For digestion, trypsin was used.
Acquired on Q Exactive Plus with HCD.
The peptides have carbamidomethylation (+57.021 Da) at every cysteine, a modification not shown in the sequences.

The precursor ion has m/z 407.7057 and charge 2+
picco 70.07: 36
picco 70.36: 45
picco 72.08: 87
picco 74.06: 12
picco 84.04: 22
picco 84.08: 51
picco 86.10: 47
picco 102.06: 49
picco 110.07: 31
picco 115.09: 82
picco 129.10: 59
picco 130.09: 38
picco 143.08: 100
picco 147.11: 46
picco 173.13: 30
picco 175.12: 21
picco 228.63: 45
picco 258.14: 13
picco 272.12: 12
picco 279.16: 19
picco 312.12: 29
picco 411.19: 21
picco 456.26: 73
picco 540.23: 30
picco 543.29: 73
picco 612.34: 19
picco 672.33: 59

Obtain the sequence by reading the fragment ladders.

Precursor record: m/z 407.7057 | charge 2+ | neutral mass 813.397 Da.

Reading from the C-terminal end, the y series starts at water plus a proton (19.018):
y1 175.12: +156.10 = R
y 456.26: +281.14 = an open gap
y 543.29: +87.03 = S
y 672.33: +129.04 = E
Remainder from the last y ion to MH+: 142.07 = a mass that would fit A + A

b ladder (N-terminus first), start = proton (1.007):
b2 143.08: +142.07 = a mass that would fit A + A
b3 272.12: +129.04 = E

Result: [142.07 Da]ES[281.14 Da]R, incomplete where a mass is shown.

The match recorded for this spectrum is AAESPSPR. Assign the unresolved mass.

142.07 = AA (calculated 142.074)
281.14 = PSP (calculated 281.138)
Peptide mass: 813.398 Da (calculated).

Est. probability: 95%
Fragment annotation: P immonium (70.07); E-H2O immonium (84.04); E immonium (102.06); a2 (115.09); b2 (143.08); y1 (175.12); y4²⁺ (228.63); b3 (272.12); y4 (456.26); y5 (543.29); y6 (672.33)